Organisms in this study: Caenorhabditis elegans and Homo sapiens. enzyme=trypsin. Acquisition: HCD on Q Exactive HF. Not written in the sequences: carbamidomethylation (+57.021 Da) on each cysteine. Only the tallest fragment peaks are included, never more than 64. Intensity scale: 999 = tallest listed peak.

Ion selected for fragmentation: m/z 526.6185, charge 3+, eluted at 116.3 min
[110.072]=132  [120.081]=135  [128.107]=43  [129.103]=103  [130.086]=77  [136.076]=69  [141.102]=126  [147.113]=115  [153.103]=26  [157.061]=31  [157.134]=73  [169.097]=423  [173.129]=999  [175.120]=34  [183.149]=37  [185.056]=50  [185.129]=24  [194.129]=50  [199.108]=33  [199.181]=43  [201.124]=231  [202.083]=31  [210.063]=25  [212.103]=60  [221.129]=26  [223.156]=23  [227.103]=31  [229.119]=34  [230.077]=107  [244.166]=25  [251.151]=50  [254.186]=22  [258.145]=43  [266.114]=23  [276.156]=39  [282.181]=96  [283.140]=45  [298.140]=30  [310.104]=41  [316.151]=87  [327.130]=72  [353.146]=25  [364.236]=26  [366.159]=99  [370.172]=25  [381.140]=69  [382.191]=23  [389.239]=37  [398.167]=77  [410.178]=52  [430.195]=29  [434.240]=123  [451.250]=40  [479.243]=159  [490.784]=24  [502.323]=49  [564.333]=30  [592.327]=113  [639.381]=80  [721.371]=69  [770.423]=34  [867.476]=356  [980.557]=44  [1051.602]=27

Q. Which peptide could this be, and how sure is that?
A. SLDNPAIPMHLIEK, high

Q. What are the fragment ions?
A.
imm H	110.072
y1-18	129.103
y1-17	130.086
int(PA-28)	141.102
y1	147.113
int(AI-28)	157.134
int(PA)	169.097
a2	173.129
int(AI)	185.129
b2	201.124
int(DN-28)	202.083
int(NP)	212.103
int(HL-28)	223.156
int(LD)	229.119
int(DN)	230.077
int(HL)	251.151
y2-18	258.145
y2	276.156
int(PAI)	282.181
int(NPA)	283.140
b3-18	298.140
b3	316.151
int(DNP)	327.130
int(HLI)	364.236
int(PMH)	366.159
int(MHL)	382.191
y3	389.239
int(DNPA)	398.167
b4	430.195
y7^2	434.240
int(IPMH)	479.243
y8^2	490.784
y4	502.323
int(PMHLI)	592.327
y5	639.381
int(PMHLIE)	721.371
y6	770.423
y7	867.476
y8	980.557
y9	1051.602

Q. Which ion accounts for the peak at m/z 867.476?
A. For m/z 867.476, the assignment is y7: the last 7 residues (PMHLIEK), charge 1+.

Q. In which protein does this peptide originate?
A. COP9 signalosome complex subunit 1 (csn-1, Q9GS00, Caenorhabditis elegans), residues 50 to 63.